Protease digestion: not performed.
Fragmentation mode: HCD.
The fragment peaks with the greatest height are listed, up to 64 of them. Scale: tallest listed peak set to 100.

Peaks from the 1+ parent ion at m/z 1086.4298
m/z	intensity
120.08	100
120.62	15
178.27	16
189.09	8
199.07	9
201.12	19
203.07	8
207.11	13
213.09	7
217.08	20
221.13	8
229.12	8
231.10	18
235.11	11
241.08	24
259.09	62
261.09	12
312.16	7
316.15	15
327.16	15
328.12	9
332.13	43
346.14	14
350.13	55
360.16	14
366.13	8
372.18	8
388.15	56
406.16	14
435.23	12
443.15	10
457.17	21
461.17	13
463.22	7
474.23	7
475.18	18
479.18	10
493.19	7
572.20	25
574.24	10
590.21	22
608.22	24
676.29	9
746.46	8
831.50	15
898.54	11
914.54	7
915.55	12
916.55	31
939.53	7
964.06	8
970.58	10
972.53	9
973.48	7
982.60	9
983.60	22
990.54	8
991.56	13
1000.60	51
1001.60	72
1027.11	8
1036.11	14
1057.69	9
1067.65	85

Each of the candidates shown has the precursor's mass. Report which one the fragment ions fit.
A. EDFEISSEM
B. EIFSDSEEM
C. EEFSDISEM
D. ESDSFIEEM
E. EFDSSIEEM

EEFSDISEM (C).

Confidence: high
Ions assigned:
120.08	immonium F
259.09	b2
350.13	int(FSD)
332.13	int(FSD-H2O)
608.22	b5
590.21	b5-H2O
475.18	b4-H2O
231.10	a2
406.16	b3
261.09	y2-H2O
479.18	int(EFSD)
366.13	y3
493.19	b4
463.22	int(FSDI)